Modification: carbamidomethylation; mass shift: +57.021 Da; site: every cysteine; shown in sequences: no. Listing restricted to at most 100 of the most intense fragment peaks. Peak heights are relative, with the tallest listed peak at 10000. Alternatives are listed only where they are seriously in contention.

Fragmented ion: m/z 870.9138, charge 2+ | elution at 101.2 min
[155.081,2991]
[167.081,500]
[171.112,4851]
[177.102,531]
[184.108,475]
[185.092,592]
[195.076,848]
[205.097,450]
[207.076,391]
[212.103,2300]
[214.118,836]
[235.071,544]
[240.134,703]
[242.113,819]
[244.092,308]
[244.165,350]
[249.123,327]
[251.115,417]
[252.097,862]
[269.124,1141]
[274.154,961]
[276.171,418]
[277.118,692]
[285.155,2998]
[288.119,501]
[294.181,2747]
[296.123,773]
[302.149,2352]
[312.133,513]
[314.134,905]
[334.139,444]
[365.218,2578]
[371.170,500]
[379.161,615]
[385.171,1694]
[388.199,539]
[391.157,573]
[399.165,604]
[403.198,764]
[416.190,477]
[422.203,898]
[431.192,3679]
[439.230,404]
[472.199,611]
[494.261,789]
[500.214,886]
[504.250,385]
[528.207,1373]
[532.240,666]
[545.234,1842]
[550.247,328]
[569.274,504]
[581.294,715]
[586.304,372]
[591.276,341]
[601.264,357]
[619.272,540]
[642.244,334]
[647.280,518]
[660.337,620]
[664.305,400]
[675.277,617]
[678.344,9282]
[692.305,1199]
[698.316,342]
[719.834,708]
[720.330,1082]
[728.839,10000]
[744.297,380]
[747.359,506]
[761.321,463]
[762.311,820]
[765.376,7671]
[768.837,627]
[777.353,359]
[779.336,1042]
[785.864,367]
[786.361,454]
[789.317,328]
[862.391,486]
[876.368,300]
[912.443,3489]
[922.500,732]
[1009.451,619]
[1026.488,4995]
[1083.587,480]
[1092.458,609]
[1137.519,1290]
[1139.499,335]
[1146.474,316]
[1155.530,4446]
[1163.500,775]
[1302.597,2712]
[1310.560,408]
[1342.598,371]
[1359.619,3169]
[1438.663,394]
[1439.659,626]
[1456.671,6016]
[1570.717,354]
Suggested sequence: AVNPGFENFSPSEAFK
Probability correct: 0.99
Alternative assignments: none in contention
Modified residues: none
Molecular formula: C80H113N19O25
Calculated monoisotopic mass: 1739.8155 Da
Cleavages seen: 13 of 15
Annotation: 155.081: int(PG) | 167.081: int(SP-H2O) | 171.112: b2 | 177.102: int(GF-CO) | 184.108: int(NP-CO) | 185.092: int(SP) | 205.097: int(GF) | 212.103: int(NP) | 214.118: int(VN) | 244.092: int(EN) | 249.123: int(FE-CO) | 269.124: int(NPG) | 276.171: y2-H2O | 277.118: int(FE) | 285.155: b3 | 288.119: int(SEA) | 294.181: y2 | 296.123: int(PSE-H2O) | 302.149: int(PGF) | 314.134: int(PSE) | 334.139: int(GFE) | 365.218: y3 | 385.171: int(PSEA) | 391.157: int(FEN) | 416.190: int(NPGF) | 422.203: b5-NH3 | 431.192: int(PGFE) | 439.230: b5 | 494.261: y4 | 532.240: int(PSEAF) | 545.234: int(PGFEN) | 569.274: b6-NH3 | 581.294: y5 | 660.337: y6-H2O | 678.344: y6 | 692.305: int(PGFENF) | 698.316: b7-NH3 | 719.834: y13-H2O++ | 720.330: y13-NH3++ | 728.839: y13++ | 747.359: y7-H2O | 765.376: y7 | 777.353: y14-NH3++ | 785.864: y14++ | 786.361: y14++ iso1 | 912.443: y8 | 1026.488: y9 | 1137.519: y10-H2O | 1155.530: y10 | 1302.597: y11 | 1342.598: y12-NH3 | 1359.619: y12 | 1438.663: y13-H2O | 1439.659: y13-H2O iso1 | 1456.671: y13 | 1570.717: y14

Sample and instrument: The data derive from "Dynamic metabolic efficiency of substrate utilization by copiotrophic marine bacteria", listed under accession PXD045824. The study covers Alteromonas macleodii and Ruegeria pomeroyi DSS-3. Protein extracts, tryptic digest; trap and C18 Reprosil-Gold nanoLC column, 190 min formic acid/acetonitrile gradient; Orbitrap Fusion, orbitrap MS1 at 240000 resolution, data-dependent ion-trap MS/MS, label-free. Conditions of this sample: strain: DSS-3; material: cells; medium: acetate. Digestion enzyme: trypsin. Recorded on Orbitrap Fusion.